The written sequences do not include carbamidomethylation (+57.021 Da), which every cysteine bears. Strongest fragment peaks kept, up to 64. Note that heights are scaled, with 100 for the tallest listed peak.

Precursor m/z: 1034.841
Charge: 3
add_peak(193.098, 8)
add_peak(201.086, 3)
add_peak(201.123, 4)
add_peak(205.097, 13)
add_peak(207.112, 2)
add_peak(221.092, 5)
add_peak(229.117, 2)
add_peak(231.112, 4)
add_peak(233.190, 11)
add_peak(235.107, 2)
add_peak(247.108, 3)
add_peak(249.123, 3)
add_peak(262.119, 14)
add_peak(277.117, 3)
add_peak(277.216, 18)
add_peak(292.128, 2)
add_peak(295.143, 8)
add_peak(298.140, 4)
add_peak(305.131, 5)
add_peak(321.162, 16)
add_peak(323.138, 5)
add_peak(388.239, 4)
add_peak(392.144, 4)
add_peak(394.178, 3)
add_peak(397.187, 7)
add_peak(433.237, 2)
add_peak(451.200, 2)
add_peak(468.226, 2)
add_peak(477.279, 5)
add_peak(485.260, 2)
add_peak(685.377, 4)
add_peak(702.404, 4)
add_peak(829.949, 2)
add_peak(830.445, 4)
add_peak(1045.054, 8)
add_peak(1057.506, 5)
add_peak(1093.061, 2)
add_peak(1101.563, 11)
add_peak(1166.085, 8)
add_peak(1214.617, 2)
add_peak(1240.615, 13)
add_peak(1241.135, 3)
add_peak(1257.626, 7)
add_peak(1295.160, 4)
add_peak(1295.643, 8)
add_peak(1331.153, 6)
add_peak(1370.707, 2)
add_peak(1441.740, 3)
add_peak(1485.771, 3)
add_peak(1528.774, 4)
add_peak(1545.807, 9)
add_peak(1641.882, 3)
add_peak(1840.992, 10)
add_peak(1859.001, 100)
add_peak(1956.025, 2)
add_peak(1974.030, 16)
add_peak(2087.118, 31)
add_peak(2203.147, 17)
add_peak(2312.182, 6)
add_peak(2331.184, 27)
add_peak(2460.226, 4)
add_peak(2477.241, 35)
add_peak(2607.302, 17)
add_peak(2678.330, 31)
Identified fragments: y6+ at 702.404; y14+ at 1545.807; y15++ at 829.949; y17+ at 1859.001; y18+ at 1974.030; y19+ at 2087.118; y20++ at 1101.563; y21+ at 2331.184; y21++ at 1166.085; y23+ at 2607.302; y24+ at 2678.330; b2+ at 205.097; b3+ at 262.119; y4-NH3+ at 485.260; y6-NH3+ at 685.377; y9-NH3+ at 1057.506; y11-NH3+ at 1257.626; y12-NH3+ at 1370.707; y13-NH3+ at 1441.740; y14-NH3+ at 1528.774; y17-H2O+ at 1840.992; y18-H2O+ at 1956.025; y20-NH3++ at 1093.061; y22-H2O+ at 2460.226; y23-H2O++ at 1295.160; y23-NH3++ at 1295.643; y24-NH3++ at 1331.153; GY-CO internal at 193.098; AE internal at 201.086; SL internal at 201.123; YA-CO internal at 207.112; GY internal at 221.092; DL internal at 229.117; YA internal at 235.107; EF-CO internal at 249.123; EF internal at 277.117; GYA internal at 292.128; FED internal at 392.144; y15++ isotope at 830.445
Potential peptides:
- GFGYAEFEDLDSLLSALSLNEESLGNRR [90%]
Chemical formula: C135H208N36O48 | Calculated mass: 3101.4942 Da | Matched intensity: 67% | Protein: Eukaryotic translation initiation factor 4B (EIF4B, P23588) | Location: 138-165 | Observed mass: 3101.501 Da

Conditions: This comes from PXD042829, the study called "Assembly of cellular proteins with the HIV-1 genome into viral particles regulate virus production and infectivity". Derived from Homo sapiens. Experimental condition: strain: SupT1; material: Flag immunoprecipitate from cell lysate. Enzyme used for proteolysis: trypsin. The peptides were measured on Q Exactive. Where isotope peaks gave a fragment's charge, it was converted to its singly charged m/z.